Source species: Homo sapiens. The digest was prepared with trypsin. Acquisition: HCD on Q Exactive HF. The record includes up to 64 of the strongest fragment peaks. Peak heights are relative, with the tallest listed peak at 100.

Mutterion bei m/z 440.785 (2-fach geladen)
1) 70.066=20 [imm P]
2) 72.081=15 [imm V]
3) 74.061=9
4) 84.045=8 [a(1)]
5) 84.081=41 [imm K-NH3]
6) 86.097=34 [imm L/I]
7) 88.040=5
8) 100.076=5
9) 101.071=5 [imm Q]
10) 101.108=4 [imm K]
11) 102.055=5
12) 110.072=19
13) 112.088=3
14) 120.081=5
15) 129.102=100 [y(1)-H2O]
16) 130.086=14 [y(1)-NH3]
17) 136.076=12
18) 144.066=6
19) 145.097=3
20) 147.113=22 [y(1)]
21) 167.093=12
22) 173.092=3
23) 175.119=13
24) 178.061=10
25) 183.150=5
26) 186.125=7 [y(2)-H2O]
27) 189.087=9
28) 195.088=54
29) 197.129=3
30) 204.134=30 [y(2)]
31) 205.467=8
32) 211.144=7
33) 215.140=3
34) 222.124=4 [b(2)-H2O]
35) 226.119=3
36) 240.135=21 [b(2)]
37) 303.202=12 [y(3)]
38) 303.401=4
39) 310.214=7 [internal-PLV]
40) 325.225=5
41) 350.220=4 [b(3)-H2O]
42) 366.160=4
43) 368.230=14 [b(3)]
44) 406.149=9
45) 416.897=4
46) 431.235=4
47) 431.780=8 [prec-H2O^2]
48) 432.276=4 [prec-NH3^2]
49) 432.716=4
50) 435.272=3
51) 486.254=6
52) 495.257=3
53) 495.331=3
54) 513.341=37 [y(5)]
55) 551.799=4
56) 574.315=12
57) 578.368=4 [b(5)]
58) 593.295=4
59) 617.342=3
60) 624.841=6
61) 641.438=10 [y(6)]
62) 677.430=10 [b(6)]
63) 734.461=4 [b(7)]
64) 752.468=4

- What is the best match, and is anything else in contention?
  [Gln->pyro-Glu]-QKKPLVGK (99%)

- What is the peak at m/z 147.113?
  That peak, m/z 147.113, is y(1): the last residue (K), charge 1+.

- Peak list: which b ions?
  b2, b3, b5, b6 and b7.

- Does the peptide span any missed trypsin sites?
  Cleavage was missed after K2, for a total of 1.

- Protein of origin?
  Large ribosomal subunit protein uL4 (RPL4, P36578), residues 392 to 399.